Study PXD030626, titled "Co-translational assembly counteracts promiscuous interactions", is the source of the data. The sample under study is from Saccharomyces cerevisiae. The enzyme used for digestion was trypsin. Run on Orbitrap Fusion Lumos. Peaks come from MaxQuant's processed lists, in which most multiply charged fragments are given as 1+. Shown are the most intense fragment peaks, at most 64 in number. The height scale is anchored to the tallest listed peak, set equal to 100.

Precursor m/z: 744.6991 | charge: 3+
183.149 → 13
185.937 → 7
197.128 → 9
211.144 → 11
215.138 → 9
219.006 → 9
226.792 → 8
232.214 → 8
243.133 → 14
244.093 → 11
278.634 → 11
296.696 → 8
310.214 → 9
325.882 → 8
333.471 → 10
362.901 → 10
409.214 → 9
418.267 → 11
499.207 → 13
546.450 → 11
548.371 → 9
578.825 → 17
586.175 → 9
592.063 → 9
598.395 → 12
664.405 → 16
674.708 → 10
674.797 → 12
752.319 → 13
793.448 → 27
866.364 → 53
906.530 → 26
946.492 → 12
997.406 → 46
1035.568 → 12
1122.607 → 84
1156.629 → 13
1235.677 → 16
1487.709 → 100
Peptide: HLDEEQNMLSEIEFVLSAK - confident
From protein: Regulator of Ty1 transposition protein 103 (RTT103, Q05543) | Organism: Saccharomyces cerevisiae
Fragment ions: 1122.607 is y10; 866.364 is b7; 997.406 is b8; 793.448 is y7; 906.530 is y8; 664.405 is y6; 243.133 is internal EI; 752.319 is b6; 499.207 is b8++; 1035.568 is y9; 418.267 is y4; 215.138 is internal EI-CO